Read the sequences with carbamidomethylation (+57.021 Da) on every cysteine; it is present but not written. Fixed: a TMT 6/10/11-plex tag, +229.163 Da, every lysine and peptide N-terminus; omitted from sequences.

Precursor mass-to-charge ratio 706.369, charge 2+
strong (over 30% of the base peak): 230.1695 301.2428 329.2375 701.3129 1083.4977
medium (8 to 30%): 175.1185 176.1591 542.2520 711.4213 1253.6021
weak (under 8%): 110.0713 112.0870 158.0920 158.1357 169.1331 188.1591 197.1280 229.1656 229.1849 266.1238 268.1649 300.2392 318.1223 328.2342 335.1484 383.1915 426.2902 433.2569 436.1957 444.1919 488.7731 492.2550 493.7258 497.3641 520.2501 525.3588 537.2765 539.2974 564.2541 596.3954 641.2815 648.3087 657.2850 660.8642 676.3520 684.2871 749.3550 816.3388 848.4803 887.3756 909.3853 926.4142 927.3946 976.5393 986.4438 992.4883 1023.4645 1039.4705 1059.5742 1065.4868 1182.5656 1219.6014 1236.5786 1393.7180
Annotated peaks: 175.1185 [y1 +R], 335.1484 [y2 +C], 436.1957 [y3 +T], 564.2541 [y4 +Q], 701.3129 [y5 +H], 816.3388 [y6 +D], 887.3756 [y7 +A], 444.1919 [y7(2+)], 986.4438 [y8 +V], 493.7258 [y8(2+)], 1083.4977 [y9 +P], 542.2520 [y9(2+)], 329.2375 [b1 +V], 426.2902 [b2 +P], 525.3588 [b3 +V], 596.3954 [b4 +A], 711.4213 [b5 +D], 848.4803 [b6 +H], 976.5393 [b7 +Q], 488.7731 [b7(2+)], 539.2974 [b8(2+) +T], 158.0920 [y1-NH3], 318.1223 [y2-NH3], 684.2871 [y5-NH3], 1065.4868 [y9-H2O], 1059.5742 [b8-H2O], 1219.6014 [b9-H2O], 301.2428 [a1], 497.3641 [a3], 169.1331 [int. PV-CO], 197.1280 [int. PV], 266.1238 [int. HQ], 268.1649 [int. PVA], 383.1915 [int. PVAD], 520.2501 [int. PVADH], 648.3087 [int. PVADHQ], 110.0713 [Imm-H], 112.0870 [Imm-R-NH3], 230.1695 [cleaved tag]
Proposed sequence: VPVADHQTCR 99%
PTMs: only the fixed ones
Chemical formula: C56[13C]4H99N18[15N]O18S
Bond coverage: 9 of 9
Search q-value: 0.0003
Protein: Peptidase S1 domain-containing protein (NEMVEDRAFT_v1g199428, A7RMT5)
Organism: Nematostella vectensis
Residues the ladder does not order: none

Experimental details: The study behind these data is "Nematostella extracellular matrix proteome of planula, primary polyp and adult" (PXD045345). The specimen is from Nematostella vectensis. Proteins were subjected to digestion with trypsin. Instrument | Q Exactive.